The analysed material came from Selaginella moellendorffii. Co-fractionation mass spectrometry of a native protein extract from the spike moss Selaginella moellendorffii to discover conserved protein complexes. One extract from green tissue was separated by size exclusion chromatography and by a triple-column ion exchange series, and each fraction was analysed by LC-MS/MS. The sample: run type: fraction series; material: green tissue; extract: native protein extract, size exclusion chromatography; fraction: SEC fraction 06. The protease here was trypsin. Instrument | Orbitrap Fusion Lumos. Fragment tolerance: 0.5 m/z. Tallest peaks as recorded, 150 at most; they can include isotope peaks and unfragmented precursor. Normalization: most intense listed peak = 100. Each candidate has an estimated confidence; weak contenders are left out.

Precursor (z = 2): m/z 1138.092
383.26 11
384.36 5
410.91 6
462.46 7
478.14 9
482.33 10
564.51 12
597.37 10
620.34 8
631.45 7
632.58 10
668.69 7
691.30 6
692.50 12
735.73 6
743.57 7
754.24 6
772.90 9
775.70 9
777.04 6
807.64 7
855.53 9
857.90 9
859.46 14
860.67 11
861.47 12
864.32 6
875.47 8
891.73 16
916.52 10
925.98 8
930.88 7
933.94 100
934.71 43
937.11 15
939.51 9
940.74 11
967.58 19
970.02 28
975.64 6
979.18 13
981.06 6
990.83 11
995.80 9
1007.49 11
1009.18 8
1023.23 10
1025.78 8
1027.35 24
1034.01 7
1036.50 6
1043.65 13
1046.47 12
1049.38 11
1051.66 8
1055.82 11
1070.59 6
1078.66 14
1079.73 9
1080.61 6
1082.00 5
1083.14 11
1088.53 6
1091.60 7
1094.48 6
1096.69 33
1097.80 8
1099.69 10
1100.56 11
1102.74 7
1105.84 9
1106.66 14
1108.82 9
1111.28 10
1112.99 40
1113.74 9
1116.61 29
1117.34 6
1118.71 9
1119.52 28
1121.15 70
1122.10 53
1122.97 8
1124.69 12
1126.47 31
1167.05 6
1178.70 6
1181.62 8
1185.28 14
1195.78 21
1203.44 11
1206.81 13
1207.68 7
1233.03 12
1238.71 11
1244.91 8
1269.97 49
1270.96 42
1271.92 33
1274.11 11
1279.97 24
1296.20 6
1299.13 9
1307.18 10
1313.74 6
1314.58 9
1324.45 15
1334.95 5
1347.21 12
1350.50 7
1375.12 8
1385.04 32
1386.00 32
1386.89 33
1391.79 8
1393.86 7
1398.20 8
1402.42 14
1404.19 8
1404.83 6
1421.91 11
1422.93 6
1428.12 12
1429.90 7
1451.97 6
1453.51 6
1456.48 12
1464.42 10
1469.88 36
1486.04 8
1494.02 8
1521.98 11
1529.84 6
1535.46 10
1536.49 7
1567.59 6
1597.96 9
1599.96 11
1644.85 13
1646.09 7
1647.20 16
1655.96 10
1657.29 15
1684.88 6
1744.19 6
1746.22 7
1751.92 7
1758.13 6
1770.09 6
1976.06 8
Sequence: (pyro)-QLNAPLGDVDPEIADIIELEK
Confidence: 90%
Modified residues: cyclisation to pyroglutamate on the N-terminus
Molecular formula: C101H163N23O36
Calculated mass: 2274.1631 Da
Matched intensity: 19%
Cleavages seen: 9 of 20
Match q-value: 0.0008
Stretches of unproven order: Q1-A4, P5-L6, G7-V9, P11-E12, D15-I16, E18-K21
Assignments:
- y17++, 933.94
- y11, 1269.97
- y11 isotope, 1270.96
- y12, 1385.04
- y12 isotope, 1386.00
- b9, 891.73
- y7, 859.46
- b16, 1644.85
- y9, 1043.65
- y15, 1655.96
- b8-NH3, 775.70
- b6, 620.34
- y9-H2O, 1025.78
- y8, 930.88
- y5, 631.45
- b17, 1758.13